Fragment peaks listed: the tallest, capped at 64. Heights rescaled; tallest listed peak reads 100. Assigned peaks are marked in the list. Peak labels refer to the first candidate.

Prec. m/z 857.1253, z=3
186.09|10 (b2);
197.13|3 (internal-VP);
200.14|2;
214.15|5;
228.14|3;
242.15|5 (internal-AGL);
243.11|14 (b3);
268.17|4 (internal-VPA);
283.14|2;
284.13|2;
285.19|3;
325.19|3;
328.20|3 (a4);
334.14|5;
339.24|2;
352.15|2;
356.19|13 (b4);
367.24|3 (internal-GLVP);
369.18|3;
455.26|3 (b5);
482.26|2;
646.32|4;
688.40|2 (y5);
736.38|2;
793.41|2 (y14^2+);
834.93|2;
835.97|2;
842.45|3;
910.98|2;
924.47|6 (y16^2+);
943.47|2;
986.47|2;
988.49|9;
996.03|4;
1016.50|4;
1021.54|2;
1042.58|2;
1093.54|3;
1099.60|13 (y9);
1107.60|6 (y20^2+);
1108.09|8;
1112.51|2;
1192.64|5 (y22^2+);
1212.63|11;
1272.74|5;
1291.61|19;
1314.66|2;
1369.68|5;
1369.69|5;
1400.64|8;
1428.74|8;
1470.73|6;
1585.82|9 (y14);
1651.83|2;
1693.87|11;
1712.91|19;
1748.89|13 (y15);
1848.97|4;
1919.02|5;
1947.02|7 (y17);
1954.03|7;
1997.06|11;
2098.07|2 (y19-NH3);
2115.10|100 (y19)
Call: NAGLVPAVVYGGDKEPQSVTLE[Carbamidomethyl]LR - 30%; other - 70%

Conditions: Source organism: Pseudomonas aeruginosa BWHPSA046. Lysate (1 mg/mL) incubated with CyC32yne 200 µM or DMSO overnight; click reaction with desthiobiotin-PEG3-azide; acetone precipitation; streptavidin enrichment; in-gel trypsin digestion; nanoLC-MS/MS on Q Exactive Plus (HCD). Experimental condition: strain: PAO1; material: total cell lysate; extract: streptavidin enrichment of desthiobiotin-clicked proteins. The protease here was trypsin. Acquisition was done on Q Exactive Plus. Charge deconvolution was applied to those fragments whose charge was readable.